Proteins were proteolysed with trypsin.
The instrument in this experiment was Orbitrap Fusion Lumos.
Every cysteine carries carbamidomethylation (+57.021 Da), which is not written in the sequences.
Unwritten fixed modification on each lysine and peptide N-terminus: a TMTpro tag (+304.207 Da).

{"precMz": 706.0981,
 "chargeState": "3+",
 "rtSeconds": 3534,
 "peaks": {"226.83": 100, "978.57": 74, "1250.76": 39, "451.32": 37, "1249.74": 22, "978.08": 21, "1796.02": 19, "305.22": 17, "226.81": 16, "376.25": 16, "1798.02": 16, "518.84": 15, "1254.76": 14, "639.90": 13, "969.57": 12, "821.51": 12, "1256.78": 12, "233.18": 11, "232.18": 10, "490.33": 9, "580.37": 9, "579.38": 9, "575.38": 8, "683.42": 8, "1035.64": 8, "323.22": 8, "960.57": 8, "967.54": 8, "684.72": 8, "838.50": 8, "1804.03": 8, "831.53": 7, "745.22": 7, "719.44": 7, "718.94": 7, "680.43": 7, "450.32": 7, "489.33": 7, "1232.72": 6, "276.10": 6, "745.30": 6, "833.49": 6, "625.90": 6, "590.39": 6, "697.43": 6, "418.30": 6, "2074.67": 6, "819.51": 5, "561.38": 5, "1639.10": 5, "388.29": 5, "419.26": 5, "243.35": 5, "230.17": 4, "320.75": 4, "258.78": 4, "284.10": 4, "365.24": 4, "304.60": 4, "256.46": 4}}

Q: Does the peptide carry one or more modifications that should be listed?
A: Yes, this peptide carries deamidation on Q3.

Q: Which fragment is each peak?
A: 451.32 is y1+, 579.38 is y2+, 680.43 is y3+, 838.50 is y5+, 967.54 is y6+, 418.30 is b1+, 490.33 is b3++, 518.84 is b4++, 575.38 is b5++, 639.90 is b6++, 683.42 is b7++, 718.94 is b8++, 833.49 is b10++, 305.22 is whole tag, 719.44 is b8++ isotope

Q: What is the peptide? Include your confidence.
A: LKQ(deam)GIESATQK (prob. 99%)

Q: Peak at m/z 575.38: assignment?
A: You are looking at b5++ at m/z 575.38, which corresponds to the first 5 residues (LKQGI), charge 2+.

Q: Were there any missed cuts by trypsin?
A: Missed cleavage count: 1; located after K2.

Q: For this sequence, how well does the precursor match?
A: The mass error is +0.2 ppm, as the calculated m/z is 706.0980.